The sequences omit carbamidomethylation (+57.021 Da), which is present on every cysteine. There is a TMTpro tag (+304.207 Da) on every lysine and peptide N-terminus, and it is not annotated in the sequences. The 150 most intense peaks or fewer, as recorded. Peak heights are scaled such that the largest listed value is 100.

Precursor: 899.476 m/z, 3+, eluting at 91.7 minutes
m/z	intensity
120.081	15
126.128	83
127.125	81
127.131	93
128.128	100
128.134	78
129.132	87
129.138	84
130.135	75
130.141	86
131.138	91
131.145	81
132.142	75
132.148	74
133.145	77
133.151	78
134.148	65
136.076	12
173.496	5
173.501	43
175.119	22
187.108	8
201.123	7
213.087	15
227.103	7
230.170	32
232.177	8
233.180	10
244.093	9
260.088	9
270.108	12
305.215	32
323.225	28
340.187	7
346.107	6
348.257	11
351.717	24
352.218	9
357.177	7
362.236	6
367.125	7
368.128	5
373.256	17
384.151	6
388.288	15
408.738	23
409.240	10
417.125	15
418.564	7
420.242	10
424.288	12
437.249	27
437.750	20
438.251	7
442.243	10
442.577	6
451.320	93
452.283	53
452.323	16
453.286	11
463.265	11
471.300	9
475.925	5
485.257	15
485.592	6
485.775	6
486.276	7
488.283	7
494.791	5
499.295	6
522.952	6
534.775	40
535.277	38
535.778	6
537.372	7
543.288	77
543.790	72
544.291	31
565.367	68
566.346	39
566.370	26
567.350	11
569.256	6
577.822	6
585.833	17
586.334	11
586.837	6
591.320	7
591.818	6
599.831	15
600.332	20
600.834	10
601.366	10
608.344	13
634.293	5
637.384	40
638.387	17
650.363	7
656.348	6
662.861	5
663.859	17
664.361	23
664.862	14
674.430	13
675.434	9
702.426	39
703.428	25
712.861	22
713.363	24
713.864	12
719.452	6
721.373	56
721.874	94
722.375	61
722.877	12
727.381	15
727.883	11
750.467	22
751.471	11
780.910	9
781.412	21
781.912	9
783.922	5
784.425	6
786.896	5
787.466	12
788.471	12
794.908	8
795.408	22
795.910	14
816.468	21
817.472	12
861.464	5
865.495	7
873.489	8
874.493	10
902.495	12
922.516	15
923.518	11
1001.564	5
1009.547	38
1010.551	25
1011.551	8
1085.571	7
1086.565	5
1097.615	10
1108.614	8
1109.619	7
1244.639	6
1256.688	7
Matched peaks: y(1) (451.320), y(2) (566.346), y(3) (637.384), y(4) (750.467), y(5) (865.495), y(6) (922.516), y(7) (1009.547), y(8) (1108.614), b(1) (452.283), b(2) (565.367), b(3) (702.426), b(3)(2+) (351.717), b(4) (816.468), b(4)(2+) (408.738), b(5) (873.489), b(5)(2+) (437.249), b(6)(2+) (485.775), b(7) (1085.571), b(7)(2+) (543.288), b(8)(2+) (599.831), b(9)(2+) (663.859), b(10)(2+) (721.373), b(11)(2+) (794.908), b(7)-NH3(2+) (534.775), b(8)-NH3(2+) (591.320), b(10)-NH3(2+) (712.861), a(1) (424.288), a(2) (537.372), a(3) (674.430), a(4) (788.471), internal VS (187.108), internal PD (213.087), internal QD (244.093), internal SGD (260.088), internal GPD (270.108), internal DLQ (357.177), internal NGPD (384.151), internal PDLQD (569.256), imm. F (120.081), cleaved tag (305.215), tag reporter (126.128), tag reporter (127.125), tag reporter (127.131), tag reporter (128.128), tag reporter (128.134), tag reporter (129.132), tag reporter (129.138), tag reporter (130.135), tag reporter (130.141), tag reporter (131.138), tag reporter (131.145), tag reporter (132.142), tag reporter (132.148), tag reporter (133.145), tag reporter (133.151), tag reporter (134.148), b(3)(2+) M+1 (352.218), b(4)(2+) M+1 (409.240), b(5)(2+) M+1 (437.750), b(5)(2+) M+2 (438.251), y(1) M+1 (452.323), b(1) M+1 (453.286), b(6)(2+) M+1 (486.276), b(7)-NH3(2+) M+1 (535.277), b(7)-NH3(2+) M+2 (535.778), b(7)(2+) M+1 (543.790), b(7)(2+) M+2 (544.291), b(2) M+1 (566.370), y(2) M+1 (567.350), b(8)-NH3(2+) M+1 (591.818), b(8)(2+) M+1 (600.332), b(8)(2+) M+2 (600.834), y(3) M+1 (638.387), b(9)(2+) M+1 (664.361), b(9)(2+) M+2 (664.862), a(3) M+1 (675.434), b(3) M+1 (703.428), b(10)-NH3(2+) M+1 (713.363), b(10)-NH3(2+) M+2 (713.864), b(10)(2+) M+1 (721.874), b(10)(2+) M+2 (722.375), b(10)(2+) M+3 (722.877), y(4) M+1 (751.471), b(4) M+1 (817.472), y(6) M+1 (923.518), y(7) M+1 (1010.551), y(7) M+2 (1011.551), b(7) M+1 (1086.565), y(8) M+1 (1109.619)
Possible sequences:
1) FLHNGPDLQDFVSGDLADK (prob. 99%)
Modified residues: only the fixed ones; Chemical formula: C109[13C]14H188N26[15N]4O37; Theoretical neutral mass: 2695.4103 Da

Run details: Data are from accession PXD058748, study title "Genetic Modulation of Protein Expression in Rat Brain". The sample was obtained from Rattus norvegicus. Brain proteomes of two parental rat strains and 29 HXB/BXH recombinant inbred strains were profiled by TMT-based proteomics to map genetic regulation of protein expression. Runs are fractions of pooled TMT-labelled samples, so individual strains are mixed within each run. Sample details: material: whole brain. Proteins were proteolysed with trypsin. Setup: Orbitrap Fusion, HCD.